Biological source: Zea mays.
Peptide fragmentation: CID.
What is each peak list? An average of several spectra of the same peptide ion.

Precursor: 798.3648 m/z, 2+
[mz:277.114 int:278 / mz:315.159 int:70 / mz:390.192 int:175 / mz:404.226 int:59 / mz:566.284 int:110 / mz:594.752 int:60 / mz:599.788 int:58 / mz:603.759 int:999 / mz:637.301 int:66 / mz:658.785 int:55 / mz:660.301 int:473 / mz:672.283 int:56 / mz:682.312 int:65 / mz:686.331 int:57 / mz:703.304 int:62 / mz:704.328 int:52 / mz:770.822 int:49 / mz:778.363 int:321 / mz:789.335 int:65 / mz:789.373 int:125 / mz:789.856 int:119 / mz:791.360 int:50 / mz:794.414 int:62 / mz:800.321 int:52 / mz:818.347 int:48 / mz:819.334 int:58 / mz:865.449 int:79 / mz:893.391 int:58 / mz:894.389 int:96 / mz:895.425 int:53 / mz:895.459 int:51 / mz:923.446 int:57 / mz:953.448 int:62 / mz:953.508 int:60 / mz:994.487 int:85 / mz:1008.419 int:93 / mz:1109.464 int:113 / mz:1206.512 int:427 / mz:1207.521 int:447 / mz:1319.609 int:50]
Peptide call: FELPTDDPDYEVR
Confidence: confident, 99%
Mods: none; Calculated mass: 1594.7151 Da; Matched intensity: 68%; Bonds covered: 7 of 12; Stretches of unproven order: F1-E2, P8-D9, Y10-R13
What each peak is:
* 277.114 = b2
* 390.192 = b3
* 566.284 = y4
* 594.752 = y10-18(2+)
* 603.759 = y10(2+)
* 660.301 = y11(2+)
* 778.363 = y6
* 818.347 = b7
* 893.391 = y7
* 1008.419 = y8
* 1109.464 = y9
* 1206.512 = y10
* 1207.521 = y10 M+1
* 1319.609 = y11